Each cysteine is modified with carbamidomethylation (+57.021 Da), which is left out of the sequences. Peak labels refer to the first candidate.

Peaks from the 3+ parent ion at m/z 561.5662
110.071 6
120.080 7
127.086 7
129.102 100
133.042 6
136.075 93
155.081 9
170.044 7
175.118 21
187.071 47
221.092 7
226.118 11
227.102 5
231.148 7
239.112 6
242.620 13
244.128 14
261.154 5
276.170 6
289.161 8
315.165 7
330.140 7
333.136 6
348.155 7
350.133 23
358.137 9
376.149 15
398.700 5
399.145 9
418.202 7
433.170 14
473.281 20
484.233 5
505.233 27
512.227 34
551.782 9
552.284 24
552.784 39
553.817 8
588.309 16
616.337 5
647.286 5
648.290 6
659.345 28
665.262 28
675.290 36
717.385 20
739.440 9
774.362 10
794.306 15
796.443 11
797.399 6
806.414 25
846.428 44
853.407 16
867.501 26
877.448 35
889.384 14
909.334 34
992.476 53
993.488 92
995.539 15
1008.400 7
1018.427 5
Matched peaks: 110.07 -> imm(H), 133.04 -> imm(C(cam)), 136.08 -> imm(Y), 175.12 -> y1, 239.11 -> b2, 289.16 -> y2, 333.14 -> y5^2, 399.15 -> b3, 418.20 -> y3, 484.23 -> a4, 505.23 -> y4, 512.23 -> b4, 665.26 -> y5, 675.29 -> b5, 774.36 -> b6, 794.31 -> y6, 889.38 -> b7, 909.33 -> y7, 1008.40 -> y8, 1018.43 -> b8
Sequence: HTCIYVDECSENR, very strong, 99%
Modifications: only the fixed ones | Calculated monoisotopic mass: 1681.6825 Da | Precursor error: -3.4 ppm | Cleavages seen: 11 of 12 | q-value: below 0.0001 | Protein: Isoform 2 of Nidogen-2 (NID2, Q14112-2) | Organism: Homo sapiens | Measured neutral mass: 1681.677 Da

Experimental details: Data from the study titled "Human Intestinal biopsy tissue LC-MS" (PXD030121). Source organism: Homo sapiens. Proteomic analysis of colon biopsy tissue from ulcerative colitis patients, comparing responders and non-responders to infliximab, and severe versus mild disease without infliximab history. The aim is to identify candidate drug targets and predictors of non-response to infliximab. Proteolysis: trypsin. Spectra from Orbitrap Exploris 480, fragmentation method HCD.